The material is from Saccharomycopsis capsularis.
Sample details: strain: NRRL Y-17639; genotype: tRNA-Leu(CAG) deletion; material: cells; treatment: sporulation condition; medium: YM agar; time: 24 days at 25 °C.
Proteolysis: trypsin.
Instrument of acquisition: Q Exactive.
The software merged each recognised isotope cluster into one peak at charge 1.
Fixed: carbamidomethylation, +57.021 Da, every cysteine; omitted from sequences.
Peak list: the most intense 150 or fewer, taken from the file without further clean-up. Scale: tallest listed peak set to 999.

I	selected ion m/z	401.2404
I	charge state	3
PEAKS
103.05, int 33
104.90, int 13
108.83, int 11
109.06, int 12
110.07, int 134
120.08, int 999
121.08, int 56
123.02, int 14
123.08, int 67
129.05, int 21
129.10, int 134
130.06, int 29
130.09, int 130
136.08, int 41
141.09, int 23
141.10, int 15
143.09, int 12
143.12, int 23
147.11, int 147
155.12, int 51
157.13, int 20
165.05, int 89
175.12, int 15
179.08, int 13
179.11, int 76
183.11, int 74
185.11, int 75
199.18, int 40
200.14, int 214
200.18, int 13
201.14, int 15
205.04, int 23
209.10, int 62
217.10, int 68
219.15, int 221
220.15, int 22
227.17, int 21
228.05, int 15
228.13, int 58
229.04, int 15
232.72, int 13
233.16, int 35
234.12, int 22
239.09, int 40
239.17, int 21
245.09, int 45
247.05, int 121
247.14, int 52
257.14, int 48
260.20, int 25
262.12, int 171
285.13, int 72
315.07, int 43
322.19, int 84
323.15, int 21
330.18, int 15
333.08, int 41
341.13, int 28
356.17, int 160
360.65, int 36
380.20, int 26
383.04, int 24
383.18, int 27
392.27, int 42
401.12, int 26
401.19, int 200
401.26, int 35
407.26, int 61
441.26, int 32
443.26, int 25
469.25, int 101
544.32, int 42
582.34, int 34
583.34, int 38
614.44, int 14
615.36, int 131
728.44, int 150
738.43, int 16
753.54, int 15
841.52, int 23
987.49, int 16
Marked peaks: immonium H = 110.07; immonium F = 120.08; immonium F isotope = 121.08; y1-H2O = 129.10; y1-NH3 = 130.09; y1 = 147.11; LL-CO internal = 199.18; NL-CO internal = 200.14; LL-CO internal isotope = 200.18; NL-CO internal isotope = 201.14; AH internal = 209.10; a2 = 219.15; a2 isotope = 220.15; LL internal = 227.17; NL internal = 228.13; FN-CO internal = 234.12; b2 = 247.14; HF-CO internal = 257.14; y2 = 260.20; FN internal = 262.12; HF internal = 285.13; LAH internal = 322.19; AHF internal = 356.17; y3 = 407.26; LAHF internal = 469.25; y4 = 544.32; y5 = 615.36; y6 = 728.44; y7 = 841.52
Call: VFNLLAHFIK
Match probability: 0.99
Mods: none; Formula: C60H92N14O12; Matched intensity: 64%; Bond coverage: 8 of 9; Protein match: Tvs1 protein (DASC09_005560, A0AAV5QES1); Protein positions: 347-356; Neutral mass: 1200.699 Da